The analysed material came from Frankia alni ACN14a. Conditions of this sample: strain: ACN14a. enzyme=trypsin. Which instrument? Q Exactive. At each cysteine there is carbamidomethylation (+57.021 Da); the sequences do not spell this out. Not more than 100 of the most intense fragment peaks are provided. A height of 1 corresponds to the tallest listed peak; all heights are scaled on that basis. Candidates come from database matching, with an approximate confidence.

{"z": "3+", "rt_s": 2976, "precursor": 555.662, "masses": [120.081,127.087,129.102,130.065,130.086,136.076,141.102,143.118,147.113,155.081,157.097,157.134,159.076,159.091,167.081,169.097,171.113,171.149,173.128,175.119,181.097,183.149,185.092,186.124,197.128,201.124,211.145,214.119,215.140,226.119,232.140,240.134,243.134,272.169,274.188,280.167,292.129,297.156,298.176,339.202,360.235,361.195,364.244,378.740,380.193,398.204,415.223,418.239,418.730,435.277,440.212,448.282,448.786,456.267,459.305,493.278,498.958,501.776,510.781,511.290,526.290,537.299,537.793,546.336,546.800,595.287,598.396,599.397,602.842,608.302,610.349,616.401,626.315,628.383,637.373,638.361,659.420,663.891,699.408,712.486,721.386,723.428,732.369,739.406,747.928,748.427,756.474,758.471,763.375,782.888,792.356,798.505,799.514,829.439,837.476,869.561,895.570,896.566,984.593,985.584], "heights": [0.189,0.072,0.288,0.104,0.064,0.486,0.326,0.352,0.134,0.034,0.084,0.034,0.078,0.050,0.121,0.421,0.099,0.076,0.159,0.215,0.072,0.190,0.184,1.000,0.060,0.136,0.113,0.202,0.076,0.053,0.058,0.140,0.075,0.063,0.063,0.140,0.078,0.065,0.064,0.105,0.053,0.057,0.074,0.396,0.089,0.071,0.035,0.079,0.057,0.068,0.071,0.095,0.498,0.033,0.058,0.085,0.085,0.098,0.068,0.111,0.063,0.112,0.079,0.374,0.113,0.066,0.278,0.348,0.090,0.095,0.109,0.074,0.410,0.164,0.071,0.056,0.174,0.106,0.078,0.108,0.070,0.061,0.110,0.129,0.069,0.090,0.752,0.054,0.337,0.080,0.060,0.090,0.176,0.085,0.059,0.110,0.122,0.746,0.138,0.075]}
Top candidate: GLPAAGTIDLPLSVGRK
Estimated confidence: 0.99
Modified residues: none | Elemental formula: C74H129N21O22 | Calculated monoisotopic mass: 1663.9621 Da | Bonds covered: 11 of 16 | Protein match: RNA pseudouridylate synthase (FRAAL1074, Q0RRS8) | Taxon: Frankia alni | Order not fixed by the main ion series: G1-L2, A5-I8, G15-R16
Fragment assignments:
- 129.102: y1-H2O+
- 130.086: y1-NH3+
- 143.118: a2+
- 147.113: y1+
- 171.113: b2+
- 240.134: PAA internal
- 280.167: PLS-H2O internal
- 297.156: PAAG internal
- 298.176: PLS internal
- 339.202: b4+
- 360.235: y3+
- 378.740: y7++
- 435.277: y8++
- 459.305: y4+
- 498.958: y15+++
- 546.336: y5+
- 659.420: y6+
- 663.891: y13++
- 699.408: y14++
- 747.928: y15++
- 748.427: y15++ 13C
- 756.474: y7+
- 869.561: y8+
- 984.593: y9+
Looks chimeric with: NVPSLPAGILK (2+), giving b2+ 214.119, b4+ 398.204, b5+ 511.290, y6+ 598.396, y8+ 798.505